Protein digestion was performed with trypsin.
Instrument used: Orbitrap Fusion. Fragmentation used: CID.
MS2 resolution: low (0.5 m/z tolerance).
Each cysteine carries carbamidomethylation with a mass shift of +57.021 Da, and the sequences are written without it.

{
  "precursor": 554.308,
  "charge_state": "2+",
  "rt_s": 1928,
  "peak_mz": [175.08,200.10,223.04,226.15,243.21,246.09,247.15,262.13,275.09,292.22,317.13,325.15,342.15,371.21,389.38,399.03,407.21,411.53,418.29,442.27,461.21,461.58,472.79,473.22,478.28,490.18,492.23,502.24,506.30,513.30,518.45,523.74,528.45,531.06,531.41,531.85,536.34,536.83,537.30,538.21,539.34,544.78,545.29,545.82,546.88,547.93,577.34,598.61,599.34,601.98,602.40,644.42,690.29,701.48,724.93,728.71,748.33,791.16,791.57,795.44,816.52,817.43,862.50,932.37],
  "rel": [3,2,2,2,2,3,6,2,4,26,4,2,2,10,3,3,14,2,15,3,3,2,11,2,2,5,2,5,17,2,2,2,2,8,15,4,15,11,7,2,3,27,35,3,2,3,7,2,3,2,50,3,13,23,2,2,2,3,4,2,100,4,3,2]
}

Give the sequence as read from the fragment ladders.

Charge 2+ and m/z 554.308 put the neutral mass of the precursor at 1106.601 Da.

y ladder, starting at 19.018 for water plus a proton, read from the C-terminus:
y1 175.08: +156.06 = R
y2 246.09: +71.01 = A
y3 317.13: +71.04 = A
y4 418.29: +101.16 = T
y5 531.41: +113.12 = L/I
y6 602.40: +70.99 = A
y7 701.48: +99.08 = V
y8 816.52: +115.04 = D
Step from the final y ion to the whole peptide (MH+): 291.09 = maybe C(+57.02) + M, or K/Q + Y; order not shown

b ladder (N-terminus first), start = proton (1.007):
b2 292.22: +291.21 = maybe C(+57.02) + M, or K/Q + Y; order not shown
b3 407.21: +114.99 = D
b4 506.30: +99.09 = V
b5 577.34: +71.04 = A
b6 690.29: +112.95 = L/I
b7 791.57: +101.28 = T
b8 862.50: +70.93 = A
Gap from the last b ion to MH+ - H2O: 227.10 = maybe A + R, or K/Q + V, or L/I + N; order not shown

Putting the steps together: [291.21]DVALTAAR. This is not a full sequence. Read L as L or I.

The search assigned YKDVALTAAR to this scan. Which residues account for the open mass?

291.21 = YK (calculated 291.158)
Peptide mass: 1106.608 Da (calculated).

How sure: 0.99
Fragment annotation:
816.52 → y8
602.40 → y6
545.29 → parent-H2O^2
292.22 → b2
701.48 → y7
506.30 → b4
418.29 → y4
531.41 → y5
407.21 → b3
690.29 → b6
472.79 → y9^2
577.34 → b5
275.09 → b2-NH3
317.13 → y3
791.57 → b7
817.43 → y8 M+1
862.50 → b8
175.08 → y1
246.09 → y2
478.28 → a4